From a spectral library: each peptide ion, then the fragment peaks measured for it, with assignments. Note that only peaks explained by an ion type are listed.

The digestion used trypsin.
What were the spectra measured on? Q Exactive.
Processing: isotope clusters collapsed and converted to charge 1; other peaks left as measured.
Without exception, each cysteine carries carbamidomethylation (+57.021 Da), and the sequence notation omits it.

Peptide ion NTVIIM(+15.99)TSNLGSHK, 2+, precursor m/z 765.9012
110.071 11 immonium H
129.102 10 y1-H2O
130.086 3 y1-NH3
147.112 7 y1
173.128 5 TV-CO internal
185.164 12 VI-CO internal
188.102 28 a2
198.087 49 b2-H2O
199.071 3 b2-NH3
199.180 10 II-CO internal
201.123 7 TV internal
213.159 11 VI internal
216.097 85 b2
225.098 4 SH internal
227.176 5 II internal
261.126 5 IM(+15.99) internal
266.161 9 y2-H2O
284.170 11 y2
287.171 25 a3
297.155 78 b3-H2O
298.136 3 b3-NH3
315.165 100 b3
371.201 8 y3
410.238 5 b4-H2O
411.221 3 b4-NH3
428.243 33 b4
495.734 6 y9 2+
541.306 11 y5
543.273 3 y10-H2O 2+
576.819 2 y11-CH4SO 2+
608.817 6 y11 2+
638.323 3 y6-NH3
655.347 11 y6
742.381 19 y7
825.409 6 y8-H2O
843.430 39 y8
926.465 32 y9-CH4SO
972.444 4 y9-H2O
990.463 44 y9
1039.550 36 y10-CH4SO
1103.550 56 y10
1152.638 15 y11-CH4SO
1198.607 3 y11-H2O
1216.632 25 y11
1315.685 10 y12
Estimated confidence: high

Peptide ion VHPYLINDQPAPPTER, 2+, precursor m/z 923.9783
101.071 4 immonium Q
110.071 36 immonium H
136.075 6 immonium Y
175.118 10 y1
209.139 19 a2
233.128 20 PY-CO internal
235.119 6 HP internal
237.134 100 b2
261.123 26 PY internal
358.133 3 NDQ internal
374.207 22 PYL internal
487.291 7 PYLI internal
582.280 4 y5-NH3
599.312 38 y5
670.350 3 y6
767.400 46 y7
805.919 4 y14 2+
865.430 8 y15-H2O 2+
877.443 3 y8-H2O
878.433 5 y8-NH3
895.459 27 y8
1010.491 5 y9
1237.609 5 y11
1350.691 6 y12
1610.804 43 y14
Estimated confidence: high

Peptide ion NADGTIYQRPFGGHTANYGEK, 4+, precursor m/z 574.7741
101.071 5 immonium Q
102.055 5 immonium E
110.071 43 immonium H
115.050 5 GG internal
120.081 6 immonium F
129.102 27 y1-H2O
130.086 20 y1-NH3
136.075 32 immonium Y
141.065 36 GT-H2O internal
147.112 24 y1
158.092 66 a2
159.077 8 GT internal
169.061 14 b2-NH3
173.055 4 DG internal
186.087 30 b2
187.072 6 AD internal
187.144 19 TI-CO internal
215.138 7 TI internal
256.091 13 DGT-H2O internal
258.144 8 y2-H2O
274.102 15 DGT internal
276.154 7 y2
333.176 12 y3
448.228 7 YQR internal
496.239 13 y4
610.280 9 y5
681.318 16 y6
772.870 10 y14-NH3 2+
782.367 26 y7
901.411 5 y8-H2O
919.423 6 y8
1433.675 8 y13
1561.741 16 y14
1706.796 31 y15-H2O
1724.809 100 y15
1819.891 10 y16-H2O
1837.894 39 y16
1977.946 7 y18-H2O
Estimated confidence: high

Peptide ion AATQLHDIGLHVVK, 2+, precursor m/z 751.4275
101.071 12 immonium Q
110.071 100 immonium H
115.086 9 a2
129.102 23 y1-H2O
130.086 12 y1-NH3
143.081 17 b2
147.112 22 y1
155.081 6 AT-H2O internal
173.091 4 AT internal
212.103 7 TQ-H2O internal
226.117 11 b3-H2O
228.169 4 y2-H2O
230.112 24 TQ internal
237.133 9 HV internal
244.128 8 b3
246.180 19 y2
253.091 5 HD internal
345.248 10 y3
354.176 15 b4-H2O
366.175 4 LHD internal
372.187 5 b4
407.237 4 GLHV internal
421.253 5 IGLH internal
467.261 4 b5-H2O
482.304 6 y4
485.268 6 b5
570.299 7 b11-H2O 2+
570.793 4 b11-NH3 2+
622.322 5 b6
652.407 10 y6
680.389 5 y12 2+
680.885 5 y12 2+ 13C
737.351 11 b7
765.489 12 y7
850.436 6 b8
880.518 15 y8
907.451 8 b9
1017.576 48 y9
1020.540 40 b10
1129.604 36 a11
1157.600 80 b11
1238.652 4 b12-H2O
1256.665 17 b12
1501.842 49 parent
Estimated confidence: high

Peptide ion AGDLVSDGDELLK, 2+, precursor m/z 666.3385
101.071 4 a2
129.066 16 b2
129.102 9 y1-H2O
130.086 6 y1-NH3
147.112 12 y1
173.055 5 GD internal
185.164 11 LV-CO internal
187.108 3 VS internal
201.122 10 DL-CO internal
203.067 2 SD internal
213.158 5 LV internal
229.118 7 DL internal
243.134 4 EL internal
244.092 100 b3
260.197 15 y2
286.140 10 GDL internal
302.098 5 GDE internal
329.181 47 a4
357.176 25 b4
373.280 6 y3
375.112 5 SDGD internal
415.180 5 GDEL internal
428.248 8 a5
456.244 3 b5
502.322 12 y4
674.371 15 y6
789.396 7 y7
876.429 75 y8
975.496 32 y9
Estimated confidence: high

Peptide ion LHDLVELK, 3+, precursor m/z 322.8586
102.055 9 immonium E
110.071 18 immonium H
129.102 37 y1-H2O
130.086 44 y1-NH3
147.112 58 y1
183.591 2 b3 2+
186.117 3 y3-H2O 2+
201.122 4 DL-CO internal
223.154 4 a2
229.117 4 DL internal
233.139 1 b2-H2O
242.185 3 y2-H2O
251.149 51 b2
253.092 19 HD internal
260.196 22 y2
338.181 3 a3
348.165 18 b3-H2O
366.175 100 b3
371.227 47 y3-H2O
389.238 9 y3
451.265 9 a4
465.242 2 HDLV internal
479.258 22 b4
488.304 1 y4
Estimated confidence: high